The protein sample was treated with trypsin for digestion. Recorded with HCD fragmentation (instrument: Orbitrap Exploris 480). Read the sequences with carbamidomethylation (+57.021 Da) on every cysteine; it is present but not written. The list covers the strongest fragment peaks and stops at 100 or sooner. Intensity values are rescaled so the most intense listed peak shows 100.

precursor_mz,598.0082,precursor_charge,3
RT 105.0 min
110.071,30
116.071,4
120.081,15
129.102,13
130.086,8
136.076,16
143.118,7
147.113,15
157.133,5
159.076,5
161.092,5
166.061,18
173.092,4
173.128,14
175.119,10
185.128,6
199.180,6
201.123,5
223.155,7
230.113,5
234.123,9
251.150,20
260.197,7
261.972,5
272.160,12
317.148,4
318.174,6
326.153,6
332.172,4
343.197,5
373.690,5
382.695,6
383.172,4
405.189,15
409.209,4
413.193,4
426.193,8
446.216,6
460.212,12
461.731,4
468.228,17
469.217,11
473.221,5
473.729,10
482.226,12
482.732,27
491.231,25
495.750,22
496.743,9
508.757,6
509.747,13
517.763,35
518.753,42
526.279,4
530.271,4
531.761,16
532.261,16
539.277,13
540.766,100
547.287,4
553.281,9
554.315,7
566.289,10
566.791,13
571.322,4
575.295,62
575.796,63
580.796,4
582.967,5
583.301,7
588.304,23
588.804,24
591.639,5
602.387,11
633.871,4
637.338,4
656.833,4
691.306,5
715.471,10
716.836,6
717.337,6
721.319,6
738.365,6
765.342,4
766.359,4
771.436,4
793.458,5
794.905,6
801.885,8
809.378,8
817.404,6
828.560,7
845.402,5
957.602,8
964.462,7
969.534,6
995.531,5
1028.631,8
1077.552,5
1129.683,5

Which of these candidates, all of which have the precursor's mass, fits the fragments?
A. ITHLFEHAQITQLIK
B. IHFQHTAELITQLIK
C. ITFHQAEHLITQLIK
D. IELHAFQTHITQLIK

Select B (IHFQHTAELITQLIK). b and y ion matches: 6 for A, 18 for B, 9 for C and 6 for D.

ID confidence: almost certain, 99%
Identified fragments:
imm H 110.07
b8++ 482.73
b2 251.15
imm F 120.08
y1 147.11
b9++ 539.28
y1-H2O 129.10
y5 602.39
b8-H2O++ 473.73
y6 715.47
y9 1028.63
y8 957.60
y1-NH3 130.09
y7 828.56
y2 260.20
a2 223.16
b8 964.46
b6++ 382.70
b7-H2O 817.40
internal ITQ 343.20
y10 1129.68
b9 1077.55
b6-H2O++ 373.69
b11-H2O++ 637.34
internal HFQ 413.19
y13++ 771.44
b5++ 332.17
y11++ 633.87
b4 526.28
b9-H2O++ 530.27
b7-H2O++ 409.21